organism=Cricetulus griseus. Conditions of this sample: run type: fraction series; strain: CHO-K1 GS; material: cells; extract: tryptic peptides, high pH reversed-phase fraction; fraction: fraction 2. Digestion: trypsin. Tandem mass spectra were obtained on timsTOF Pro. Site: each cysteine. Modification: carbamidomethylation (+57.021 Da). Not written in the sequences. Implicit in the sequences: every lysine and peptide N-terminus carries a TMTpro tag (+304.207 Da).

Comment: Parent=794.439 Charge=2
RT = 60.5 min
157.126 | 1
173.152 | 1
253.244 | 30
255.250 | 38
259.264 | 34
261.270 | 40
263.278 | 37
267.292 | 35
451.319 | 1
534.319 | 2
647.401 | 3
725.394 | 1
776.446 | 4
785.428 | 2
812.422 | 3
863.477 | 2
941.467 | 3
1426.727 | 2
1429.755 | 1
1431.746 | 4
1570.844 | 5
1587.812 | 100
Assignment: SAAIESCNK
Chance of being right: 90%
Theoretical neutral mass: 1586.8583 Da
Intensity explained: 6%
Backbone bonds with an ion: 5 of 8
Order not fixed by the main ion series: S1-A3, C7-N8
Assigned peaks: 451.319 [y1]; 534.319 [b3]; 647.401 [b4]; 725.394 [y3]; 776.446 [b5]; 785.428 [p-18^2+]; 812.422 [y4]; 863.477 [b6]; 941.467 [y5]